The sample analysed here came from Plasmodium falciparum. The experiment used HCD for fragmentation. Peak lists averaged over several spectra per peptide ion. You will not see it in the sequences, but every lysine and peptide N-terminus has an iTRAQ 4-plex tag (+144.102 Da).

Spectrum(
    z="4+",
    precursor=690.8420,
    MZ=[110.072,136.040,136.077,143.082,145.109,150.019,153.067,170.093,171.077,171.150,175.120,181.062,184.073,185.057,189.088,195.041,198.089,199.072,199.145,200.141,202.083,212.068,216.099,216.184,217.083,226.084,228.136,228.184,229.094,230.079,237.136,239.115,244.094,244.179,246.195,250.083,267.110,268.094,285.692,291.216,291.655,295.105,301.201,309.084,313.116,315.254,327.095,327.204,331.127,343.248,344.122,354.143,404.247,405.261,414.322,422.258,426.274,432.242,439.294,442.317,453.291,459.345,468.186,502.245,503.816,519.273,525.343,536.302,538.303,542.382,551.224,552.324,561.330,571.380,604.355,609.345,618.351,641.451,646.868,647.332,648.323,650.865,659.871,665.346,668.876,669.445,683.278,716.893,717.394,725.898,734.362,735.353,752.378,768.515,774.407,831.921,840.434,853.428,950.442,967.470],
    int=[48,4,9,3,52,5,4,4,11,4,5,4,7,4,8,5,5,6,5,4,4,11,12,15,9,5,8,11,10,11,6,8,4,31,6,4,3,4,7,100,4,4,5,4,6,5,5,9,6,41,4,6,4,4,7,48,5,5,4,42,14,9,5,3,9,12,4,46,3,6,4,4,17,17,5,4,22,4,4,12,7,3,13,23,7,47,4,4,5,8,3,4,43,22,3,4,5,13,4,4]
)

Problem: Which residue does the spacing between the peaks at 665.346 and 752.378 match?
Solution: The observed gap, 87.032, agrees with the residue mass of serine (S), 87.032.

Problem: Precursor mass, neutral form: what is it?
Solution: M = (m/z − 1.00728) × 4 = 2759.339 Da.

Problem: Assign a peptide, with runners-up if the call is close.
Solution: VVVQVVHTDNTNNDNNTSENMK
Reliability: secure

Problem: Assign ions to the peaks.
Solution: 110.072: imm(H) | 145.109: tag ion | 171.077: internal-TS-H2O | 171.150: internal-VV-CO | 189.088: internal-TS | 198.089: internal-NT-H2O | 199.072: internal-TD-H2O | 199.145: internal-VV | 200.141: internal-VQ-CO | 202.083: internal-DN-CO | 216.099: internal-NT | 216.184: a1 | 217.083: internal-TD | 226.084: internal-EN-H2O | 228.136: internal-VQ | 229.094: internal-NN | 230.079: internal-DN | 237.136: internal-VH | 239.115: internal-HT | 244.094: internal-EN | 244.179: b1 | 291.216: y1 | 313.116: internal-TDN-H2O | 315.254: a2 | 327.204: internal-VVQ | 331.127: internal-TDN | 343.248: b2 | 344.122: internal-NND | 354.143: internal-HTD | 404.247: y2-H2O | 414.322: a3 | 422.258: y2 | 426.274: internal-VVQV | 442.317: b3 | 453.291: b7++ | 468.186: internal-HTDN | 503.816: b8++ | 519.273: y3-NH3 | 536.302: y3 | 552.324: b9-H2O++ | 561.330: b9++ | 609.345: b10-H2O++ | 618.351: b10++ | 641.451: a5 | 647.332: y4-H2O | 648.323: y4-NH3 | 659.871: b11-H2O++ | 665.346: y4 | 668.876: b11++ | 669.445: b5 | 716.893: b12-H2O++ | 717.394: b12-H2O++ iso1 | 725.898: b12++ | 734.362: y5-H2O | 735.353: y5-NH3 | 752.378: y5 | 768.515: b6 | 774.407: b13-NH3++ | 831.921: b14-NH3++ | 840.434: b14++ | 853.428: y6 | 950.442: y7-NH3 | 967.470: y7